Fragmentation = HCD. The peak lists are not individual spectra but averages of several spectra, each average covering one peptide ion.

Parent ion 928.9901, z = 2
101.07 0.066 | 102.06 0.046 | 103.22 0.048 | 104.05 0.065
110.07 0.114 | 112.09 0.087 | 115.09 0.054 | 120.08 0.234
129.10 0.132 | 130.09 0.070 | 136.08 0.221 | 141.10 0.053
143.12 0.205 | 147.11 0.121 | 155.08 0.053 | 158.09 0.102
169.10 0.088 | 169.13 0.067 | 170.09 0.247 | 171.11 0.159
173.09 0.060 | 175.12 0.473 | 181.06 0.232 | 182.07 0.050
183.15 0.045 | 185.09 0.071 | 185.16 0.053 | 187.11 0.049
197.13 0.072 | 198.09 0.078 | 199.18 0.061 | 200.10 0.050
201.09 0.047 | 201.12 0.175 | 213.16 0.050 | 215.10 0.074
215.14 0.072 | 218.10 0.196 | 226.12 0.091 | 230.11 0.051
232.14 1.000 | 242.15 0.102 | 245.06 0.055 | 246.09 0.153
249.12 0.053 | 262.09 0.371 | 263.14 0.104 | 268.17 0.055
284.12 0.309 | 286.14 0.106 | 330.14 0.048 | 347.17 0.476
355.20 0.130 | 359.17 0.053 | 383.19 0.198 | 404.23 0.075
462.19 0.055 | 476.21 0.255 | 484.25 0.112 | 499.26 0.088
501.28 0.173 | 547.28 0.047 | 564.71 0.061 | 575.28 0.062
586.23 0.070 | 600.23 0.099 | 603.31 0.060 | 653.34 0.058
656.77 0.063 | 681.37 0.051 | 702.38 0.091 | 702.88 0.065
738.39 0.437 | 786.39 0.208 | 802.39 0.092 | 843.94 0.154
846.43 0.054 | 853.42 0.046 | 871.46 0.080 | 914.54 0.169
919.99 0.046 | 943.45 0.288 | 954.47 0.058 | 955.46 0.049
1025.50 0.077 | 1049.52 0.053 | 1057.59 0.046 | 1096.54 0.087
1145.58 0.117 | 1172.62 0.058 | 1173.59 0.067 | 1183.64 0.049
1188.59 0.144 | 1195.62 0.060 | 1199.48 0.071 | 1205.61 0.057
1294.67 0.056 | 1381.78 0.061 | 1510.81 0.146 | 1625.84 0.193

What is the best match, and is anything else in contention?
GLPADVVPGDILLLDDGR, carrying a sodium ion in place of a proton (+21.982 Da) at an undetermined site
ID confidence: secure, 99%
Other possibilities: n/a

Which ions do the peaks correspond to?
ion	m/z
y1	175.12
y2	232.14
y3	347.17
y4	462.19
y8	914.54
y11	1183.64
y13	1381.78
y16 2+	843.94
b2	171.11
b3	268.17
b5	476.21
b6	575.28
b10	943.45
b15	1510.81
b16	1625.84
y1-NH3	158.09
y3-NH3	330.14
a2	143.12
parent-H2O 2+	919.99
internal-GDI	286.14
internal-PGDI	383.19
imm R-NH3	112.09